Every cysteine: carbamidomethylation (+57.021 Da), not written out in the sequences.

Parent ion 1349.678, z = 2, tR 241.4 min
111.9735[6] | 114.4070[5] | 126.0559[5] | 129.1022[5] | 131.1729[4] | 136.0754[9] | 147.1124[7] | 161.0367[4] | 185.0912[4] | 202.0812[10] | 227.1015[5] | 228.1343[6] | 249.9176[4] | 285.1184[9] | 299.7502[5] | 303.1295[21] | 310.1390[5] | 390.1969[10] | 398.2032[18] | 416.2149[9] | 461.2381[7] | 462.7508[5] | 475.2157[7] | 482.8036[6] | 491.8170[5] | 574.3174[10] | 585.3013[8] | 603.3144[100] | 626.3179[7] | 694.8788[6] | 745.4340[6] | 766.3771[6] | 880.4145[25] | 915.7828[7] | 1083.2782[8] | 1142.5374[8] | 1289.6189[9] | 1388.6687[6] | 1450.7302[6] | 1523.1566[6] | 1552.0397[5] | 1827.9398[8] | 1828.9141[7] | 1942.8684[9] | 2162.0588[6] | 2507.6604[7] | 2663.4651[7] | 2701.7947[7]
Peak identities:
m/z 603.3144: y5
m/z 880.4145: y8
m/z 303.1295: b3
m/z 398.2032: b4-H2O
m/z 202.0812: b2
m/z 285.1184: b3-H2O
m/z 416.2149: b4
m/z 136.0754: imm. Y
m/z 1289.6189: y11
m/z 585.3013: y5-H2O
m/z 1142.5374: y10
m/z 147.1124: y1
m/z 626.3179: b6-NH3
m/z 766.3771: y6
m/z 1388.6687: y12
m/z 228.1343: int(LN)
m/z 310.1390: int(PPD)
m/z 227.1015: int(PE)
m/z 129.1022: y1-H2O
Assignment: SNTLLNLDPENVVFYVGGYPPDFK
Assignment confidence: 0.90
Modified residues: none
Calculated mass: 2697.3326 Da
Matched intensity: 60%
Cleavages seen: 10 of 23
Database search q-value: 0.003
Taxon: Homo sapiens
Measured neutral mass: 2697.341 Da
Specificity: one end was not made by the enzyme

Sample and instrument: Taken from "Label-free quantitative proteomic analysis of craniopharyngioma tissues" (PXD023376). The specimen is from Homo sapiens. Experimental condition: material: tumor tissue; clinical group: adamantinomatous craniopharyngioma. The digest was prepared with trypsin. Instrument: Q Exactive Plus, HCD.